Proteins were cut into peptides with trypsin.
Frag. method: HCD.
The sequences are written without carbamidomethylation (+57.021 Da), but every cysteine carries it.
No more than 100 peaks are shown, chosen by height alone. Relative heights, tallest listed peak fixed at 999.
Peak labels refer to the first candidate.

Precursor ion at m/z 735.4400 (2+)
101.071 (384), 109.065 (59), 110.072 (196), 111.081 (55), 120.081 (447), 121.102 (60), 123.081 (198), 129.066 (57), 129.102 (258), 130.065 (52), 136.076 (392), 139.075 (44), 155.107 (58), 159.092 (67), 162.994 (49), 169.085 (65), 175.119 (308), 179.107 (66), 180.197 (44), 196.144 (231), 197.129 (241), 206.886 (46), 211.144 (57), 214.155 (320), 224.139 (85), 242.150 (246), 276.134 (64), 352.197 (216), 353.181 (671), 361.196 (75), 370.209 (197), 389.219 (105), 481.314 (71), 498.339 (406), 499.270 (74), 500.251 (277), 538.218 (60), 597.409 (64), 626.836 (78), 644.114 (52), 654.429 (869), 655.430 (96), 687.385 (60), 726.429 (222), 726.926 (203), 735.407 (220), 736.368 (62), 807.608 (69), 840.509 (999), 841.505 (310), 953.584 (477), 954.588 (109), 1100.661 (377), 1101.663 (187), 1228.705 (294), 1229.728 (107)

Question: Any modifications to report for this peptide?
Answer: None to report.

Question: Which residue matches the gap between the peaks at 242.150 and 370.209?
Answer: Gap 128.059: glutamine (Q), residue mass 128.059.

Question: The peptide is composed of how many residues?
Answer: A total of 12 residues.

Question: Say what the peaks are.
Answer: 175.119 y1 +R; 498.339 y4 +PLI; 597.409 y5 +V; 654.429 y6 +G; 840.509 y7 +W; 953.584 y8 +L; 1100.661 y9 +F; 242.150 b2 +QL; 370.209 b3 +Q; 481.314 y4-NH3; 224.139 b2-H2O; 352.197 b3-H2O; 353.181 b3-NH3; 499.270 b4-H2O; 500.251 b4-NH3; 101.071 a1; 214.155 a2; 726.429 precursor-H2O++; 197.129 VP internal; 211.144 PL internal; 276.134 QF internal; 389.219 LQF internal; 120.081 F immonium; 159.092 W immonium; 655.430 y6 isotope; 726.926 precursor-H2O++ isotope; 841.505 y7 isotope; 954.588 y8 isotope; 1101.663 y9 isotope

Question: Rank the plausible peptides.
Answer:
1. QLQFLWGVPLIR, 0.99

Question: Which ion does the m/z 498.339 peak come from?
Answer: The peak at m/z 498.339 is y4: the last 4 residues (PLIR), charge 1+.

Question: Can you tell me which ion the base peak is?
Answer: You are looking at y7 at m/z 840.509, which corresponds to the last 7 residues (WGVPLIR), charge 1+.

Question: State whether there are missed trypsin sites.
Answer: No site was missed.